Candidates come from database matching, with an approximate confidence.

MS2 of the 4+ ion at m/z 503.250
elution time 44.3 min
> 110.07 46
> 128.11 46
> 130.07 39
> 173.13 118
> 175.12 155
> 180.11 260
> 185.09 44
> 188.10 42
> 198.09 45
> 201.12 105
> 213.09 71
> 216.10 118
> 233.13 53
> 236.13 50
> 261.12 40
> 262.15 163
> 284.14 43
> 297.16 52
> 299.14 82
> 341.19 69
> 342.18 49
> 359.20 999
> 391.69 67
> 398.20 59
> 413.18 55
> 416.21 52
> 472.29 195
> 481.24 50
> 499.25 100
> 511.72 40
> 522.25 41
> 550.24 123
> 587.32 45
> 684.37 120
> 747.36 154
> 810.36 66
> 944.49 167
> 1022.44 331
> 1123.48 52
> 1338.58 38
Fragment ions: 175.12 is y1 +R, 262.15 is y2 +S, 359.20 is y3 +P, 180.11 is y3 2+, 472.29 is y4 +L, 587.32 is y5 +D, 684.37 is y6 +P, 944.49 is y8 +PY, 747.36 is y12 2+, 201.12 is b2 +VT, 416.21 is b4 +NT, 341.19 is y3-H2O, 342.18 is y3-NH3, 297.16 is b3-H2O, 398.20 is b4-H2O, 499.25 is b5-H2O, 173.13 is a2, 185.09 is int PS, 188.10 is int TN-CO, 198.09 is int TN-H2O, 213.09 is int PD, 216.10 is int TN, 233.13 is int PY-CO, 261.12 is int PY, 284.14 is int PW, 413.18 is int PWE, 550.24 is int PWEH, 810.36 is int PWEHPY, 110.07 is imm. H
Likeliest peptide: VTNTTPWEHPYPDLPSR (almost certain)
Modifications: none | Calculated mass: 2008.9643 Da | Explained intensity: 81% | Bonds covered: 10 of 16 | Neutral mass: 2008.971 Da | Order not shown by the fragments: V1-T2, N3-T4, P6-H9, P10-Y11

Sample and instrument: The sample originates from Homo sapiens. Peptides were produced with trypsin as the protease. These are HCD spectra.